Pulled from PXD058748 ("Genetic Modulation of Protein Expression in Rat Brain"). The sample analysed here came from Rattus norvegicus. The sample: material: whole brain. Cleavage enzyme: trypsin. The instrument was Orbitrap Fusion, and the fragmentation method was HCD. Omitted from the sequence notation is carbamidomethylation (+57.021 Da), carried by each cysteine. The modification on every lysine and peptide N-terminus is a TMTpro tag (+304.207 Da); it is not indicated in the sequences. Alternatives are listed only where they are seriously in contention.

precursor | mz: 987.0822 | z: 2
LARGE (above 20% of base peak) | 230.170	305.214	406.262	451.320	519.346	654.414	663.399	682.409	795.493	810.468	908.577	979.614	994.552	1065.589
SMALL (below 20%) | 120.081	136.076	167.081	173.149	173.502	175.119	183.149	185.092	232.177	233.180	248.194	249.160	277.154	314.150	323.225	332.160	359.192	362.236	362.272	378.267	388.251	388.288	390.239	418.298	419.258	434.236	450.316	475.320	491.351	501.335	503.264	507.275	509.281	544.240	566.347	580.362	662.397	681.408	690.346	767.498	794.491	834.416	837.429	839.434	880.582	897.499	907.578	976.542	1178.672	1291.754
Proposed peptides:
1) TLYLLAPSFPDK: secure, 99%
Modified residues: only the fixed ones | Molecular formula: C82[13C]14H151N15[15N]4O24 | Calculated mass: 1972.1530 Da | Precursor mass error: -1.6 ppm | Intensity explained: 85% | Cleavages seen: 11 of 11 | Neutral mass: 1972.150 Da
What each peak is:
* 795.49 = b4
* 663.40 = y3
* 682.41 = b3
* 451.32 = y1
* 994.55 = y6
* 908.58 = b5
* 406.26 = b1
* 519.35 = b2
* 979.61 = b6
* 305.21 = whole tag
* 654.41 = a3
* 810.47 = y4
* 1065.59 = y7
* 767.50 = a4
* 491.35 = a2
* 897.50 = y5
* 501.34 = b2-18
* 880.58 = a5
* 378.27 = a1
* 120.08 = immonium F
* 976.54 = y6-18
* 566.35 = y2
* 314.15 = internal PSF-18
* 1178.67 = y8
* 277.15 = internal LY
* 185.09 = internal PS
* 332.16 = internal PSF
* 390.24 = internal LYL
* 544.24 = internal PSFPD
* 136.08 = immonium Y
* 1291.75 = y9
* 167.08 = internal PS-18
* 249.16 = internal LY-28